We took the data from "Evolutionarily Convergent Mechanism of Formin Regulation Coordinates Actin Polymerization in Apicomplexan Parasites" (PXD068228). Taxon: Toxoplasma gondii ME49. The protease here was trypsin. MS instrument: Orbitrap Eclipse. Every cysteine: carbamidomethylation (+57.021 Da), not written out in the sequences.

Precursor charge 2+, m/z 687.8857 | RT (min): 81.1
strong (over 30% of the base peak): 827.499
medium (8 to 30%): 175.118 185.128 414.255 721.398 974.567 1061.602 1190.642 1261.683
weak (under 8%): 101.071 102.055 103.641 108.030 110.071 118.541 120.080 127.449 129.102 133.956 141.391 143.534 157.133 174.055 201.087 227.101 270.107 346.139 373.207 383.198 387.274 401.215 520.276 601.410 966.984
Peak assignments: 175.118 = y1, 387.274 = y3, 601.410 = y5, 827.499 = y7, 414.255 = y7++, 974.567 = y8, 1061.602 = y9, 1190.642 = y10, 1261.683 = y11, 185.128 = b2, 383.198 = b4-H2O, 157.133 = a2, 201.087 = int. AE, 227.101 = int. PE, 102.055 = E immonium, 120.080 = F immonium
Candidate: IAESFPETILVR
Conf.: confident, 99%
Chemical formula: C63H103N15O19
Monoisotopic mass: 1373.7555 Da
Mass error: +1.0 ppm
Intensity explained: 78%
Bond coverage: 8 of 11
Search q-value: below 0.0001
Protein: Uncharacterized protein (TGME49_278720, S8G199)
Position in protein: 276-287
Residues whose order the peaks leave open: P6-E7, T8-I9, L10-V11